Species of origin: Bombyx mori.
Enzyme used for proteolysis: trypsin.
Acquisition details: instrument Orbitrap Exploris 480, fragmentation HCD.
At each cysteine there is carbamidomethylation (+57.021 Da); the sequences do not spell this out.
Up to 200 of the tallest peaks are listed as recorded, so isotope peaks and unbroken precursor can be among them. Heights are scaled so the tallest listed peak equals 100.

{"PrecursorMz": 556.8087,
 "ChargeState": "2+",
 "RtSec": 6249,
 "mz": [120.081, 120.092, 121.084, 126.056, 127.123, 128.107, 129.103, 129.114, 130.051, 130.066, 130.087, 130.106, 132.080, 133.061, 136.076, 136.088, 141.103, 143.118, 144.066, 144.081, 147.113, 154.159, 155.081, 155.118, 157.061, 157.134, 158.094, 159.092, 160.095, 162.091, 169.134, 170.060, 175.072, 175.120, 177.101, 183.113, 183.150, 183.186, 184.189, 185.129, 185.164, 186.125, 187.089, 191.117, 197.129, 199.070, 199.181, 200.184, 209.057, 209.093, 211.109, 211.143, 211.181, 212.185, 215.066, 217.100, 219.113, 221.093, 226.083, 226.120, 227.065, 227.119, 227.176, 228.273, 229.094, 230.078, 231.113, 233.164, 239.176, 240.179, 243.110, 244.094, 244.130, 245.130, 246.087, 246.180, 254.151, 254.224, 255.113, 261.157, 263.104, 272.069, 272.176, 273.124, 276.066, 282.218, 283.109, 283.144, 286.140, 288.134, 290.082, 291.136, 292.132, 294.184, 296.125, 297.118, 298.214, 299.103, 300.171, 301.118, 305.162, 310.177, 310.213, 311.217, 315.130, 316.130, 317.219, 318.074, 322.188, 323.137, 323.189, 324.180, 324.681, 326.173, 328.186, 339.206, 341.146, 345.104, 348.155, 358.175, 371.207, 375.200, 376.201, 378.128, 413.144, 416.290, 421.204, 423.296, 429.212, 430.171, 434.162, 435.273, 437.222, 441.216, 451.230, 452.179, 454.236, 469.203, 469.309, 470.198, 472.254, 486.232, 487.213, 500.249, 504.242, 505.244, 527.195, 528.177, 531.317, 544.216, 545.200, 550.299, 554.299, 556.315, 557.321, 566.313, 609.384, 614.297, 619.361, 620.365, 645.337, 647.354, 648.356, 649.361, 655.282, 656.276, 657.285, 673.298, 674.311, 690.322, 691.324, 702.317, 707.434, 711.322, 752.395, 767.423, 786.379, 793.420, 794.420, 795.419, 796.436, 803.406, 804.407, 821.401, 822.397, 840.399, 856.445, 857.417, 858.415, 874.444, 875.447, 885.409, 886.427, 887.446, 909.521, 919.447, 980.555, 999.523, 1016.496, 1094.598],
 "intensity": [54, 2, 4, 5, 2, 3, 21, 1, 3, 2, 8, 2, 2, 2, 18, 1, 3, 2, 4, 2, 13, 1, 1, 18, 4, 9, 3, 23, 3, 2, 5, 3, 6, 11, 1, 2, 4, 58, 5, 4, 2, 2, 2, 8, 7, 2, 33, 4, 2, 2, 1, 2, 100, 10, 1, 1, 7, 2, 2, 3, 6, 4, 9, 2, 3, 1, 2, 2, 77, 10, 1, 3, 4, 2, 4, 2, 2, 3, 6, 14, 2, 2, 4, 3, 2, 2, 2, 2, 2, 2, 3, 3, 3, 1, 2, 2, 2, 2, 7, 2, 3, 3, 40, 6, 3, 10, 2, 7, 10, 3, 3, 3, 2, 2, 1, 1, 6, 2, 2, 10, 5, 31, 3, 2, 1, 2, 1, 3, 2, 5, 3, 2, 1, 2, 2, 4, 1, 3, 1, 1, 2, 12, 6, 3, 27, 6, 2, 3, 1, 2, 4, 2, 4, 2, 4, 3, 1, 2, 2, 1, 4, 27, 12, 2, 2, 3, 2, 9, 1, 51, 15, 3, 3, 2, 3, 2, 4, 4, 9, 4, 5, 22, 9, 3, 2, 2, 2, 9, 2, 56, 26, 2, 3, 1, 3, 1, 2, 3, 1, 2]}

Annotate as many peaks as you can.
| m/z | ion |
|---|---|
| 690.322 | y5 |
| 310.213 | internal IPV |
| 199.181 | a2 |
| 375.200 | y3 |
| 504.242 | y4 |
| 159.092 | W immonium |
| 129.103 | y1-18 |
| 691.324 | y5 isotope |
| 261.157 | y2 |
| 147.113 | y1 |
| 486.232 | y4-18 |
| 358.175 | y3-17 |
| 227.176 | b2 |
| 673.298 | y5-17 |
| 130.087 | y1-17 |
| 487.213 | y4-17 |
| 311.217 | internal IPV isotope |
| 505.244 | y4 isotope |
| 430.171 | internal WEN |
| 244.130 | y2-17 |
| 200.184 | a2 isotope |
| 376.201 | y3 isotope |
| 423.296 | b4 |
| 160.095 | W immonium isotope |
| 999.523 | y8 |
| 544.216 | internal WENN |

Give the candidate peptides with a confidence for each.
1. LIPVWENNK (99%)